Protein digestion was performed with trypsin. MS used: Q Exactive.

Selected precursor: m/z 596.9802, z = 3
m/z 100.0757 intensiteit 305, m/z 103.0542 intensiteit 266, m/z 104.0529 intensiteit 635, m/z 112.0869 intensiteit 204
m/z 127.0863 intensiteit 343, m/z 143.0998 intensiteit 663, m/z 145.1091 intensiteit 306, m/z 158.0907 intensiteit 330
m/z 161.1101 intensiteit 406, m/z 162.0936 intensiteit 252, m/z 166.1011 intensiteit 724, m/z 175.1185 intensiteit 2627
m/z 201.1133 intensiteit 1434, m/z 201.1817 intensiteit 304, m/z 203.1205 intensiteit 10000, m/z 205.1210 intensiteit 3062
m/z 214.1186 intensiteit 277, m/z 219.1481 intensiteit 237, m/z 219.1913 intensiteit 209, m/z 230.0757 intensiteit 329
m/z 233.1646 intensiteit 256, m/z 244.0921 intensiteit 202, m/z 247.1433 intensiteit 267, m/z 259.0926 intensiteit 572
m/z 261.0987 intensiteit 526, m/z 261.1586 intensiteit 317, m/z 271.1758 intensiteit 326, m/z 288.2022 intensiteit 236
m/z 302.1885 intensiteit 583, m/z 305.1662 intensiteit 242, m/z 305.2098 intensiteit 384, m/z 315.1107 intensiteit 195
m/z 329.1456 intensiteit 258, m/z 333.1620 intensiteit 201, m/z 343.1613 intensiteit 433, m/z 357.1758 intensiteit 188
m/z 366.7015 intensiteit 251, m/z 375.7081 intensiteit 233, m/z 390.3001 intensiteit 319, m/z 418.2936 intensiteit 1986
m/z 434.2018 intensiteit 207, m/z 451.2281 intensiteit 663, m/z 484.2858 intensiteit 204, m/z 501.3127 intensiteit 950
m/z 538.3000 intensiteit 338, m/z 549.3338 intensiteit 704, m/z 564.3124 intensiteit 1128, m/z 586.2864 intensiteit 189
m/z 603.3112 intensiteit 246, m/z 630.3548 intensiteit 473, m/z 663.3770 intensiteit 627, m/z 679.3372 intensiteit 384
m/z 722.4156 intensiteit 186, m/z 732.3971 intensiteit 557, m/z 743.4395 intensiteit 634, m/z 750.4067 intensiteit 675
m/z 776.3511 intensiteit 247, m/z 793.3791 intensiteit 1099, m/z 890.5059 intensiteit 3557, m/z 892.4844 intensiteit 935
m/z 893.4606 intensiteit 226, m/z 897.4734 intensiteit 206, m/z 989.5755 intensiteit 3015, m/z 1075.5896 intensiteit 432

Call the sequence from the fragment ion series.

Precursor record: m/z 596.9802 | charge 3+ | neutral mass 1787.919 Da.

The y series goes from the C-terminus, and its starting value is water plus a proton (19.018):
y1 175.1185: +156.1007 = R
y3 451.2281: +276.1096 = a gap, perhaps E + F
y4 564.3124: +113.0843 = L/I
y5 679.3372: +115.0248 = D
y6 793.3791: +114.0419 = N
The gap from the last y ion to the whole peptide (MH+) is 995.55, which corresponds to a gap, left open

b ladder, starting at 1.007 for a proton, read from the N-terminus:
b1 418.2936: +417.2863 = L/I with the terminal +304.21
b2 549.3338: +131.0402 = M
b3 663.3770: +114.0432 = N
b4 750.4067: +87.0297 = S
b5 897.4734: +147.0667 = F

From b 897.4734, y 793.3791 and the neutral mass: 99.08 = V

Partial sequence: (itraq8)-LMNSFVNDL[276.1096 Da]R. L is written for L/I.

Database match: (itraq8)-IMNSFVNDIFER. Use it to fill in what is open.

Gap 276.1096 -> FE (276.111)
Its calculated mass is 1787.918 Da, and the precursor gives 1787.919.

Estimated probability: 99%
Ions assigned:
104.0529	immonium M
112.0869	immonium R-NH3
158.0907	y1-NH3
175.1185	y1
305.2098	whole tag
329.1456	int VND
343.1613	int NDI
390.3001	a1
418.2936	b1
434.2018	y3-NH3
451.2281	y3
549.3338	b2
564.3124	y4
663.3770	b3
679.3372	y5
722.4156	a4
732.3971	b4-H2O
750.4067	b4
776.3511	y6-NH3
793.3791	y6
897.4734	b5